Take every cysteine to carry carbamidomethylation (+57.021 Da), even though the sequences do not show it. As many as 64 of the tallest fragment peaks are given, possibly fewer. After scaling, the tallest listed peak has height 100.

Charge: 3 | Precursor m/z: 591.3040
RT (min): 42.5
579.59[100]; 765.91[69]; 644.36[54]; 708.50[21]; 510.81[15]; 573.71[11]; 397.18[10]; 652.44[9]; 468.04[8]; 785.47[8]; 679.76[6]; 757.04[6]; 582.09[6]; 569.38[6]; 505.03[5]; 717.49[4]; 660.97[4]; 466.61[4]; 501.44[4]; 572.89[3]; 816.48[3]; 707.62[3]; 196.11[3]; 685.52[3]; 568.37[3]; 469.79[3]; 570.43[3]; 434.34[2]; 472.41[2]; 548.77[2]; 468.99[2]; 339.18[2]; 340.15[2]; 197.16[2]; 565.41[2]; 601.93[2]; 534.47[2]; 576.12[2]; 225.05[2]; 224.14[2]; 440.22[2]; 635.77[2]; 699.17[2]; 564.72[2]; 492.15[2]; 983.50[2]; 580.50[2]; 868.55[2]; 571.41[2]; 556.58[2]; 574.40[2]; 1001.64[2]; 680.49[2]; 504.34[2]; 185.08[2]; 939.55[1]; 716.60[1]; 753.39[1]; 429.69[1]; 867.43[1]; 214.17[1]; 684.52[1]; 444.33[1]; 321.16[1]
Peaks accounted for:
- 434.34: y(3) +IK[+8.0142]R[+10.0083]
- 685.52: y(5) +NH
- 816.48: y(6) +M
- 501.44: y(8)^2+ +NA
- 565.41: y(9)^2+ +Q
- 644.36: y(11)^2+ +TG
- 679.76: y(12)^2+ +A
- 708.50: y(13)^2+ +G
- 765.91: y(14)^2+ +D
- 225.05: b(2)-17
- 339.18: b(3)-18
- 397.18: b(4)-17
- 468.04: b(5)-17
- 568.37: b(6)-18
- 469.79: b(10)-18^2+
- 468.99: b(5)-17 13C
Sequence: QIDGATGQNAMNHIK[+8.0142]R[+10.0083]
Probability: 99%
Runners-up: none close
Modified residues: a heavy SILAC label on K15 and a heavy SILAC label on R16
Bonds covered: 9 of 15
Observed mass: 1770.890 Da
Order not shown by the fragments: Q1-I2, T6-G7, N9-A10, N12-H13, I14-R16

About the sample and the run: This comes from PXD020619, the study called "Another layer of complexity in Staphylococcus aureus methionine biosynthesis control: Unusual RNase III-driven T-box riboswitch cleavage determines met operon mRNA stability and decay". Sample from Staphylococcus aureus subsp. aureus str. Newman. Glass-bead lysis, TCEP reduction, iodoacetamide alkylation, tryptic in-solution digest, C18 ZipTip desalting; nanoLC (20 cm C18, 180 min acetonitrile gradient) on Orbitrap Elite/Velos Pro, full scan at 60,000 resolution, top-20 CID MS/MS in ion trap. Cleavage enzyme: trypsin. Peptide fragmentation: CID. Expect fragment mass errors of up to 0.5 m/z.